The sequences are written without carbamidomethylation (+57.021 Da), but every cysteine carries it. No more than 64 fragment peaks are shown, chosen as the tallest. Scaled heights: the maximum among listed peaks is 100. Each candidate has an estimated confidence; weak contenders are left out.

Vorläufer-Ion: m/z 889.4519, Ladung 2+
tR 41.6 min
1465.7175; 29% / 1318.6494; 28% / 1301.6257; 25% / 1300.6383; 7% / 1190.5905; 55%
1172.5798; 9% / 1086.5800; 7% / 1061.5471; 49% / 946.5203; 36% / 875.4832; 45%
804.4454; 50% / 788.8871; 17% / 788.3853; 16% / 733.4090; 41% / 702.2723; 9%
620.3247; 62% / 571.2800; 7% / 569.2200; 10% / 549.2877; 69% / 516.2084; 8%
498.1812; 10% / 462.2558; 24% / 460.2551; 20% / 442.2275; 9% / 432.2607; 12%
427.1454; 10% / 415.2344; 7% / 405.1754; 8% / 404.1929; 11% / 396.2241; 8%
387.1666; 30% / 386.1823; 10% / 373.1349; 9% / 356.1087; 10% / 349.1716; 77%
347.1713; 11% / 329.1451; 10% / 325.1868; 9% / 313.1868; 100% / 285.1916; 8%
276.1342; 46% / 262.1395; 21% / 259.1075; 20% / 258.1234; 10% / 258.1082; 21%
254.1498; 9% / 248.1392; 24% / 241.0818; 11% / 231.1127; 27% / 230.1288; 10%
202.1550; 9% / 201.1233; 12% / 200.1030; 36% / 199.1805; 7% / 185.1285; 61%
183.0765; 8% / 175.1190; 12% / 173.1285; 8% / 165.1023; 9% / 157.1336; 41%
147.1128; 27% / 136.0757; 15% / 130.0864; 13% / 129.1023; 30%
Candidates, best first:
1. LAQFQEDAAALASISDK [0.99]
Molecular formula: C77H124N20O28; Intensity explained: 82%; Backbone bonds with an ion: 15 of 16; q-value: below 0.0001; Protein match: Cytochrome c (VSAL_II0462, B6ER86); Protein's organism: Aliivibrio salmonicida; Order taken from the database: L1-A2
Identified fragments: 129.1023 = y1-H2O | 130.0864 = y1-NH3 | 147.1128 = y1 | 157.1336 = a2 | 173.1285 = int(SI-CO) | 185.1285 = b2 | 200.1030 = int(AQ) | 201.1233 = int(SI) | 248.1392 = int(QF-CO) | 258.1082 = int(QE) | 262.1395 = y2 | 276.1342 = int(QF) | 285.1916 = a3 | 313.1868 = b3 | 329.1451 = int(DAAA) | 347.1713 = int(AQF) | 349.1716 = y3 | 373.1349 = int(QED) | 387.1666 = int(FQE-H2O) | 404.1929 = int(QFQ) | 405.1754 = int(FQE) | 432.2607 = a4 | 460.2551 = b4 | 462.2558 = y4 | 549.2877 = y5 | 620.3247 = y6 | 733.4090 = y7 | 788.3853 = y15-H2O++ | 788.8871 = y15-H2O++ 13C | 804.4454 = y8 | 875.4832 = y9 | 946.5203 = y10 | 1061.5471 = y11 | 1172.5798 = y12-H2O | 1190.5905 = y12 | 1300.6383 = y13-H2O | 1301.6257 = y13-NH3 | 1318.6494 = y13 | 1465.7175 = y14

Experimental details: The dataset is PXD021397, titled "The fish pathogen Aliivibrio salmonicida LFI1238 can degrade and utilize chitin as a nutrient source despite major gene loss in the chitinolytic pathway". Material from Aliivibrio salmonicida LFI1238 was analysed. Sample details: strain: LFI1238; medium: minimal medium with 1% beta-chitin as sole carbon source; time: mid-exponential phase. The proteins were cleaved with trypsin. The measurements used Q Exactive as the mass spectrometer and HCD for fragmentation.